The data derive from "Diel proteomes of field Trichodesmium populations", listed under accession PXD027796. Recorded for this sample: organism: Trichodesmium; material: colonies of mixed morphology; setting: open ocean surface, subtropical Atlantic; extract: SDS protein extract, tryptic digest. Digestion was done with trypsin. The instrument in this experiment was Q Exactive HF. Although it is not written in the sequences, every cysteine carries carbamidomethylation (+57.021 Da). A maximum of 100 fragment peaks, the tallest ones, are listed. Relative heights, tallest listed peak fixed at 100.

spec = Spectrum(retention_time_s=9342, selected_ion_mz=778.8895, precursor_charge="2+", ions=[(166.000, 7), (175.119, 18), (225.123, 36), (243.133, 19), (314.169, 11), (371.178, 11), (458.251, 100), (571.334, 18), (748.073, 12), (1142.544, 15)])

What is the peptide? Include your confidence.
[+42.0106]-TVATDDNVQIPWR (confidence 99%)

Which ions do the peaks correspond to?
{"y1": 175.12, "y3": 458.25, "y4": 571.33, "y9": 1142.54, "b2": 243.13, "b3": 314.17, "b2-H2O": 225.12}

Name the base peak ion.
The ion y3 gives the peak at m/z 458.251; it corresponds to the last 3 residues (PWR), charge 1+.

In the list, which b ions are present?
b2 and b3.

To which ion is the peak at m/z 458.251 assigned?
The ion y3 gives the peak at m/z 458.251; it corresponds to the last 3 residues (PWR), charge 1+.